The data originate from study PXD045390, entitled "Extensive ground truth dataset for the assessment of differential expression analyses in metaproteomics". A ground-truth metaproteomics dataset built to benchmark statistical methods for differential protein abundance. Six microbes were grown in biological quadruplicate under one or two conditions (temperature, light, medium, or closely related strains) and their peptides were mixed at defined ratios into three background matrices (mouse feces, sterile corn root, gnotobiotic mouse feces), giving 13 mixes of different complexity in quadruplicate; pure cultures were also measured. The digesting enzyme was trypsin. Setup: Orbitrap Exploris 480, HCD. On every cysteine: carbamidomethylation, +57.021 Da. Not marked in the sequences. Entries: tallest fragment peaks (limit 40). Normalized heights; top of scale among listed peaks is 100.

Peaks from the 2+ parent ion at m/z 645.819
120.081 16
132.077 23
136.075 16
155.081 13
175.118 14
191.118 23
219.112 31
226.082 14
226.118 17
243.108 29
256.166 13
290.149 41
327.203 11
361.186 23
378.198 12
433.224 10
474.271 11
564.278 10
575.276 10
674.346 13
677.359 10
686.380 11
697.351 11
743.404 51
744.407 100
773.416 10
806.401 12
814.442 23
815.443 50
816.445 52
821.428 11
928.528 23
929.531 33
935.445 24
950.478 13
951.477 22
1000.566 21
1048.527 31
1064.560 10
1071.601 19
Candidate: NQLEELWSSGK [firm]
Modifications: none; Molecular formula: C56H87N15O20; Monoisotopic mass: 1289.6252 Da; Explained intensity: 16%; Bonds covered: 6 of 10; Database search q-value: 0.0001; Neutral mass: 1289.623 Da; Stretches of unproven order: N1-Q2, S8-K11
Annotation: 378.198 [y4+]; 564.278 [y5+]; 677.359 [y6+]; 806.401 [y7+]; 935.445 [y8+]; 1048.527 [y9+]; 243.108 [b2+]; 226.082 [b2-NH3+]
Probable co-eluting peptide: AFAALAPSGVEVR, 2+, precursor 644.36. Ions: 175.118 [y1+]; 219.112 [b2+]; 290.149 [b3+]; 361.186 [b4+]; 474.271 [b5+]; 743.404 [y7+]; 814.442 [y8+]